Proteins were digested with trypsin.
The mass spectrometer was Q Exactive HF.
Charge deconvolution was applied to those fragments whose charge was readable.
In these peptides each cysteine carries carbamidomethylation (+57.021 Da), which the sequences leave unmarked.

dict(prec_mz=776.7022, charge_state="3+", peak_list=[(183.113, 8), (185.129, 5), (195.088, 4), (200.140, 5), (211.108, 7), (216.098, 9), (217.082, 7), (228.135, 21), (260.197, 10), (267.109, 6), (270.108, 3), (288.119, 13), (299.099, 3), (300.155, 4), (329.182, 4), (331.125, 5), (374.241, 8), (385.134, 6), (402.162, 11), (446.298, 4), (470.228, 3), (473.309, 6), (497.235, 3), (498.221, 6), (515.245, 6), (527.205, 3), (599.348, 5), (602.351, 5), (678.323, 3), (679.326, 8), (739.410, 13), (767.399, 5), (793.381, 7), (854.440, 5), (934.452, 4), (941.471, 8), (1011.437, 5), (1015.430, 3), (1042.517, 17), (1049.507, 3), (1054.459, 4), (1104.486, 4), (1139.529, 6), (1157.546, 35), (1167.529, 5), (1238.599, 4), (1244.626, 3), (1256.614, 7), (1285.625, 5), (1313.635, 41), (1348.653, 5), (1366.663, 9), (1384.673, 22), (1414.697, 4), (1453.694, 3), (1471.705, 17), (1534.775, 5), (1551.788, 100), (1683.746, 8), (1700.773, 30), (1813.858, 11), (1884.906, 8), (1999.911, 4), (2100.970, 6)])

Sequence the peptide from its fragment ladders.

At charge 3+, a precursor m/z of 776.7022 gives a neutral mass of 2327.085 Da.

From the C-terminus, the y series, with water plus one proton (19.018) as its origin:
y2 260.197: +241.179 = a gap that could be K + L/I
y3 374.241: +114.044 = N
y4 473.309: +99.068 = V
y5 602.351: +129.042 = E
y6 739.410: +137.059 = H
y7 854.440: +115.030 = D
y8 941.471: +87.031 = S
y9 1042.517: +101.046 = T
y10 1157.546: +115.029 = D
y11 1256.614: +99.068 = V
y12 1313.635: +57.021 = G
y13 1384.673: +71.038 = A
y14 1471.705: +87.032 = S
y16 1700.773: +229.068 = a gap that could be D + N
y17 1813.858: +113.085 = L/I
y18 1884.906: +71.048 = A
y20 2100.970: +216.064 = a gap that could be D + T, or E + S
The whole peptide (MH+) lies 227.12 above the last y ion, matching a gap that could be A + R, or L/I + N, or Q + V

b ions, from the N-terminus, starting at a proton (1.007):
b2 228.135: +227.128 = a gap that could be A + R, or L/I + N, or Q + V
b3 329.182: +101.047 = T
b(n) 515.245: +186.063 = a gap that could be W, or A + D, or E + G

Given the precursor mass, the b ion at 329.182 and the y ion at 1884.906 break bonds that are 115.01 apart: D

Partial sequence: <227.128>TDAL<229.068>SAGVDTSDHEVN<241.179>. Mass does not tell L from I, so L stands for either.

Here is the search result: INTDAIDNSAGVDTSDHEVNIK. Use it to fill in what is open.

IN weighs 227.127, for the gap of 227.128.
DN weighs 229.070, for the gap of 229.068.
IK weighs 241.179, for the gap of 241.179.
The peptide's calculated mass is 2327.088 Da.

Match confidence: confident, 99%
Peaks accounted for: 185.129 int AI | 200.140 a2 | 211.108 b2-NH3 | 216.098 int NT | 217.082 int TD | 228.135 b2 | 260.197 y2 | 267.109 int HE | 270.108 int TDA-H2O | 288.119 int TDA | 300.155 int DAI | 329.182 b3 | 331.125 int NTD | 374.241 y3 | 402.162 int NTDA | 473.309 y4 | 497.235 b5-H2O | 498.221 b5-NH3 | 515.245 b5 | 602.351 y5 | 739.410 y6 | 793.381 y15++ | 854.440 y7 | 941.471 y8 | 1042.517 y9 | 1139.529 y10-H2O | 1157.546 y10 | 1238.599 y11-H2O | 1256.614 y11 | 1313.635 y12 | 1366.663 y13-H2O | 1384.673 y13 | 1453.694 y14-H2O | 1471.705 y14 | 1683.746 y16-NH3 | 1700.773 y16 | 1813.858 y17 | 1884.906 y18 | 1999.911 y19 | 2100.970 y20